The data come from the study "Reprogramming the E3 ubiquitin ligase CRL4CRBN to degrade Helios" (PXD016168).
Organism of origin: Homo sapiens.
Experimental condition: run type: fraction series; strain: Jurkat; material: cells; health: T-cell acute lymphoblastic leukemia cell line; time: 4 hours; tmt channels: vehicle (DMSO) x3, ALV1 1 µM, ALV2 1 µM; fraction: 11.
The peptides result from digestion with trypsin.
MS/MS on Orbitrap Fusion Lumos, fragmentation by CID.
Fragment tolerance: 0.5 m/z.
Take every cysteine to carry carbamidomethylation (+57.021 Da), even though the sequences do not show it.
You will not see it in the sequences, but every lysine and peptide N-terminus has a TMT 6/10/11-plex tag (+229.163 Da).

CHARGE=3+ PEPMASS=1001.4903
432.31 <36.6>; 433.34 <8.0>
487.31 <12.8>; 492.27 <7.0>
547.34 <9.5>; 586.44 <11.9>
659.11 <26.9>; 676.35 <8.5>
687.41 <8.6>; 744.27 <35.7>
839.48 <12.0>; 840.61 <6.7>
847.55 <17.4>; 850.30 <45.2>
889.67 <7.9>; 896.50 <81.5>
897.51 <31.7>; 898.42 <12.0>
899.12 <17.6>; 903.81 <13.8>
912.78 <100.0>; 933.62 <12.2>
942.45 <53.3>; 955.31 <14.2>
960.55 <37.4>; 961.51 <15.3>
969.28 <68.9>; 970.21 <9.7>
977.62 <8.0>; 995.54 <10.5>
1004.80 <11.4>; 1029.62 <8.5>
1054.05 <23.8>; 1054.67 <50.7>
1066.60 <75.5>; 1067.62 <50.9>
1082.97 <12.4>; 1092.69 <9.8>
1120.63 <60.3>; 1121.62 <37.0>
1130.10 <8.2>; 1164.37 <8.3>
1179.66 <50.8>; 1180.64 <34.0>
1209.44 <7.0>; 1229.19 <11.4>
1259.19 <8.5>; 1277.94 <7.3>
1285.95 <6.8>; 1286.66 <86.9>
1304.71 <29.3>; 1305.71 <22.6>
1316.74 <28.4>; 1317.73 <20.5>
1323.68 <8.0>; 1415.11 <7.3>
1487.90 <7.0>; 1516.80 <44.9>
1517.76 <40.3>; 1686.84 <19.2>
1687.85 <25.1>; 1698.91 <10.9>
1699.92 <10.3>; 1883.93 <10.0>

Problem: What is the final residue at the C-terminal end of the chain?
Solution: The residue is arginine (R).

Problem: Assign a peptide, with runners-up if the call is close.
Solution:
  QEVTCLCPSPDGLHLAVGYEDGSIR (almost certain)

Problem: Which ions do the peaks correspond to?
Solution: 432.31 [y4], 433.34 [y4+i], 487.31 [b2], 547.34 [y5], 586.44 [b3], 659.11 [y12(2+)], 676.35 [y6], 687.41 [b4], 744.27 [y14(2+)], 839.48 [y7], 840.61 [y7+i], 847.55 [b5], 850.30 [y16(2+)], 896.50 [y8], 897.51 [y8+i], 912.78 [b14(2+)], 942.45 [y18(2+)], 960.55 [b6], 961.51 [b6+i], 969.28 [b15(2+)], 977.62 [y9-H2O], 995.54 [y9], 1004.80 [b16(2+)], 1054.05 [b17(2+)], 1066.60 [y10], 1067.62 [y10+i], 1082.97 [b18(2+)], 1092.69 [a7], 1120.63 [b7], 1121.62 [b7+i], 1164.37 [b19(2+)], 1179.66 [y11], 1180.64 [y11+i], 1209.44 [y22(2+)], 1277.94 [b21-NH3(2+)], 1285.95 [b21(2+)], 1304.71 [b9], 1305.71 [b9+i], 1316.74 [y12], 1317.73 [y12+i], 1415.11 [b24(2+)], 1516.80 [b11], 1517.76 [b11+i], 1686.84 [b13], 1698.91 [y16], 1699.92 [y16+i]

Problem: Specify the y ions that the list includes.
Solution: y4, y5, y6, y7, y8, y9, y10, y11, y12, y14, y16, y18 and y22.